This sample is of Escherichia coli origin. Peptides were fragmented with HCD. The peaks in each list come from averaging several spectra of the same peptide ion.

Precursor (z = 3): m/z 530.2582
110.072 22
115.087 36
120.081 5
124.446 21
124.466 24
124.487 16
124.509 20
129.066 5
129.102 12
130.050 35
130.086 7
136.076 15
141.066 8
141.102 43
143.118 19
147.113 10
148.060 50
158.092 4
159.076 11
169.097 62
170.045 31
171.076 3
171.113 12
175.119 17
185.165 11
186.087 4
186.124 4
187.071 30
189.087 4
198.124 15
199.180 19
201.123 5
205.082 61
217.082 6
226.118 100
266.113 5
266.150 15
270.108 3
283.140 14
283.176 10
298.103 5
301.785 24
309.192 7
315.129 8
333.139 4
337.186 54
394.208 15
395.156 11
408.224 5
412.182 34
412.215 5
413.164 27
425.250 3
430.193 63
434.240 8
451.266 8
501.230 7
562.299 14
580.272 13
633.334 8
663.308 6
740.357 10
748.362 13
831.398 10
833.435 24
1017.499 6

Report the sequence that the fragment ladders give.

The precursor m/z of 530.2582 at charge 3+ translates to a neutral mass of 1587.753 Da.

y-ion series, C-terminus onward, starting at 19.018 (water plus a proton):
y1 148.060: +129.042 = E
y2 205.082: +57.022 = G
y3 333.139: +128.057 = Q
y4 430.193: +97.054 = P
y5 501.230: +71.037 = A
y(n) 740.357: +239.127 = a gap, left open
Interval from the last y ion to the full peptide (MH+): 848.40 = a gap, left open

b fragments, read from the N-terminus, starting with one proton (1.007):
b2 169.097: +168.090 = a gap that could be A + P
b3 266.150: +97.053 = P
b4 337.186: +71.036 = A
b5 434.240: +97.054 = P
b6 562.299: +128.059 = Q
b7 633.334: +71.035 = A
b8 748.362: +115.028 = D
b(n) 1017.499: +269.137 = a gap, left open

Across the two ladders, b 748.362 to the complement of y 740.357: 101.05 = T
Across the two ladders, b 1017.499 to the complement of y 740.357: 168.09 = a gap that could be A + P
Across the two ladders, b 1017.499 to the complement of y 501.230: 71.04 = A

Partial sequence: [168.090]PAPQADT[168.09]AAPQGE.

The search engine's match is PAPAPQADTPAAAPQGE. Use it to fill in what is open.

Gap 168.090 -> PA (168.090)
Gap 168.09 -> PA (168.090)
Total: 1587.753 Da calculated, 1587.753 Da from the precursor.

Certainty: 99%
Assignments: 130.050 [y1-H2O], 141.102 [a2], 148.060 [y1], 158.092 [int(QG-CO)], 169.097 [b2], 186.087 [int(QG)], 187.071 [y2-H2O], 189.087 [int(DT-CO)], 198.124 [int(PQ-CO)], 205.082 [y2], 217.082 [int(DT)], 226.118 [int(PQ)], 266.150 [b3], 283.140 [int(PQG)], 309.192 [a4], 315.129 [y3-H2O], 333.139 [y3], 337.186 [b4], 394.208 [int(PAPQ)], 408.224 [int(PAAAP)], 412.182 [y4-H2O], 413.164 [y4-NH3], 430.193 [y4], 434.240 [b5], 501.230 [y5], 562.299 [b6], 580.272 [int(PAPQAD)], 633.334 [b7], 740.357 [y8], 748.362 [b8], 831.398 [b9-H2O], 1017.499 [b11]